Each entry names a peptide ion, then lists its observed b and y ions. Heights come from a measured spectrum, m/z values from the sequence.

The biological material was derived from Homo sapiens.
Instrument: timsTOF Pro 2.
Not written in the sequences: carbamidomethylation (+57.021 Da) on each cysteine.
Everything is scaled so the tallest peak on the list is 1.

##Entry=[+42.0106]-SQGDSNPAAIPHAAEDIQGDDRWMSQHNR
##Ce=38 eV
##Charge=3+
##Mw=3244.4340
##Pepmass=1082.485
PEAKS
- 430.157|0.36 b4
- 870.359|0.35 b9
- 979.432|0.31 y16^2
- 983.443|0.05 b10
- 1083.480|1.00 y18^2
- 1188.549|0.14 y20^2
- 1224.067|0.06 y21^2
- 1288.592|0.26 b13
- 1308.112|0.30 y23^2

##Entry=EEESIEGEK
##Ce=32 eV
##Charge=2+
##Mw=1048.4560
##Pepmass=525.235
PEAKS
- 276.155|0.60 y2
- 333.177|0.69 y3
- 462.219|1.00 y4
- 662.336|0.37 y6
- 791.378|0.40 y7
- 920.421|0.46 y8

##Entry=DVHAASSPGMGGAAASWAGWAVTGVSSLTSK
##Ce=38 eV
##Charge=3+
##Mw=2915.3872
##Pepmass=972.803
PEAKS
- 234.145|0.69 y2
- 335.193|0.57 y3
- 352.162|0.41 b3
- 423.199|0.47 b4
- 440.243|0.56 y9^2
- 534.232|1.00 b12^2
- 535.309|0.45 y5
- 569.751|0.80 b13^2
- 581.268|0.73 b6
- 605.269|0.55 b14^2
- 622.341|0.78 y6
- 640.788|0.55 b15^2
- 668.300|0.49 b7
- 684.304|0.81 b16^2
- 721.409|0.33 y7
- 775.404|0.35 y15^2
- 777.344|0.87 b17^2
- 778.430|0.44 y8
- 812.862|0.22 b18^2
- 841.373|0.95 b19^2
- 879.478|0.82 y9
- 934.413|0.64 b20^2
- 953.415|0.88 b10
- 953.987|0.37 y20^2
- 969.931|0.53 b21^2
- 978.547|0.64 y10
- 1019.465|0.65 b22^2
- 1048.017|0.20 y22^2
- 1049.584|0.08 y11
- 1069.989|0.47 b23^2
- 1148.034|0.94 b25^2
- 1191.550|0.39 b26^2
- 1235.663|0.31 y12
- 1280.569|0.08 b15
- 1292.684|0.45 y13
- 1363.722|0.70 y14

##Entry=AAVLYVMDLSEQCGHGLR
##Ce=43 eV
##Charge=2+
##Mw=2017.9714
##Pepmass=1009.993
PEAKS
- 345.224|1.00 y3
- 355.234|0.10 b4
- 518.297|0.56 b5
- 617.366|0.44 b6
- 699.336|0.35 y6
- 748.406|0.37 b7
- 827.394|0.29 y7
- 863.433|0.62 b8
- 976.517|0.49 b9
- 1043.469|0.84 y9
- 1063.549|0.43 b10
- 1156.553|0.72 y10
- 1271.580|0.28 y11
- 1501.689|0.12 y13

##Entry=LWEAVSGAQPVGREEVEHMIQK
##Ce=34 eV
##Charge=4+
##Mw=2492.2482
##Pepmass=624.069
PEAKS
- 275.171|1.00 y2
- 300.171|0.62 b2
- 388.255|0.66 y3
- 429.213|0.35 b3
- 500.250|0.54 b4
- 519.296|0.37 y4
- 656.355|0.49 y5
- 678.340|0.54 y11^2
- 727.875|0.44 y12^2
- 743.372|0.16 b7
- 776.401|0.51 y13^2
- 785.397|0.21 y6
- 840.430|0.67 y14^2
- 884.466|0.40 y7
- 904.460|0.26 y16^2
- 947.976|0.48 y17^2
- 997.510|0.99 y18^2
- 1013.508|0.22 y8
- 1033.028|0.17 y19^2

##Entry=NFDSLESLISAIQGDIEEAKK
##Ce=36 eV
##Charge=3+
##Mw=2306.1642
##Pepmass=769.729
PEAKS
- 262.119|0.70 b2
- 377.146|0.83 b3
- 464.178|0.12 b4
- 475.287|1.00 y4
- 577.262|0.86 b5
- 644.841|0.43 y12^2
- 717.414|0.57 y6
- 801.441|0.82 y15^2
- 832.441|0.38 y7
- 865.962|0.28 y16^2
- 889.463|0.48 y8
- 906.420|0.25 b8
- 922.504|0.64 y17^2
- 966.020|0.55 y18^2
- 1017.521|0.10 y9
- 1019.504|0.77 b9
- 1023.534|0.92 y19^2
- 1106.536|0.64 b10
- 1130.605|0.35 y10
- 1201.642|0.22 y11
- 1288.674|0.52 y12
- 1290.658|0.57 b12
- 1401.758|0.67 y13

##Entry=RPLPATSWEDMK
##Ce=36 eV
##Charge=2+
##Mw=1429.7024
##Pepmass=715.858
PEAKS
- 278.153|0.56 y2
- 367.245|0.70 b3
- 393.180|0.86 y3
- 636.383|0.35 b6
- 708.302|0.25 y5
- 723.415|0.53 b7
- 909.494|0.51 b8
- 1038.537|1.00 b9
- 1064.472|0.32 y9
- 1153.564|0.52 b10

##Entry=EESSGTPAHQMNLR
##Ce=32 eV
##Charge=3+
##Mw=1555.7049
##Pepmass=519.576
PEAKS
- 399.706|1.00 y6^2
- 402.246|0.55 y3
- 435.224|0.56 y7^2
- 483.751|0.74 y8^2
- 533.286|0.67 y4
- 534.274|0.61 y9^2
- 562.785|0.96 y10^2
- 649.817|0.78 y12^2
- 661.345|0.64 y5
- 714.338|0.61 y13^2
- 798.404|0.33 y6
- 869.441|0.41 y7
- 966.494|0.81 y8

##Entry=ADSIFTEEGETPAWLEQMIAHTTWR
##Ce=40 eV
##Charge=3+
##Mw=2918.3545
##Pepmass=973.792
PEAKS
- 274.103|0.11 b3
- 387.187|0.52 b4
- 534.256|0.38 b5
- 700.353|0.77 y5
- 771.390|0.71 y6
- 870.438|0.47 y14^2
- 884.474|0.72 y7
- 893.389|0.62 b8
- 920.962|0.45 y15^2
- 1013.994|1.00 y17^2
- 1015.514|0.67 y8
- 1078.515|0.58 y18^2
- 1143.573|0.56 y9
- 1267.094|0.53 y21^2
- 1385.699|0.61 y11

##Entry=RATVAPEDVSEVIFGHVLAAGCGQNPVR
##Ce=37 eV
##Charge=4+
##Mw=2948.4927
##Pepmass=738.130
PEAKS
- 363.201|0.09 b7^2
- 371.240|0.52 y3
- 415.701|0.69 y7^2
- 428.262|0.48 b4
- 470.248|0.70 b9^2
- 485.283|0.54 y4
- 499.299|1.00 b5
- 513.764|0.78 b10^2
- 578.286|0.97 b11^2
- 596.352|0.64 b6
- 627.820|0.82 b12^2
- 670.363|0.63 y6
- 689.854|0.72 y13^2
- 718.365|0.79 y14^2
- 725.394|0.77 b7
- 786.407|0.61 b15^2
- 791.899|0.62 y15^2
- 830.394|0.59 y7
- 840.421|0.97 b8
- 848.441|0.59 y16^2
- 854.936|0.66 b16^2
- 887.415|0.36 y8
- 897.975|0.77 y17^2
- 939.489|0.58 b9
- 958.452|0.24 y9
- 962.497|0.26 y18^2
- 996.531|0.64 b19^2
- 1006.013|0.56 y19^2
- 1026.521|0.38 b10
- 1029.489|0.43 y10
- 1032.050|0.99 b20^2
- 1055.547|0.49 y20^2
- 1142.573|0.38 y11
- 1155.564|0.59 b11
- 1241.642|0.23 y12
- 1254.632|0.37 b12
- 1290.137|0.72 b25^2
- 1367.717|0.56 b13
- 1378.701|0.47 y13
- 1435.722|0.25 y14
- 1571.806|0.26 b15

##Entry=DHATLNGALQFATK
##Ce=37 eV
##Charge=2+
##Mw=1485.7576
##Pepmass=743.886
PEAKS
- 253.093|0.85 b2
- 319.198|0.82 y3
- 324.130|0.91 b3
- 425.178|1.00 b4
- 466.266|0.33 y4
- 538.262|0.29 b5
- 594.325|0.47 y5
- 707.409|0.40 y6
- 709.326|0.25 b7
- 780.363|0.41 b8
- 835.467|0.12 y8
- 949.510|0.65 y9
- 1021.506|0.09 b10
- 1163.642|0.30 y11
- 1168.575|0.69 b11
- 1234.679|0.48 y12

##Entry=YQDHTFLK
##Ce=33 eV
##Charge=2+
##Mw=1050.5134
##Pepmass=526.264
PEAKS
- 260.197|0.86 y2
- 508.313|0.92 y4
- 544.215|0.42 b4
- 645.263|0.42 b5
- 760.399|1.00 y6
- 792.331|0.12 b6
- 888.457|0.75 y7
- 905.415|0.75 b7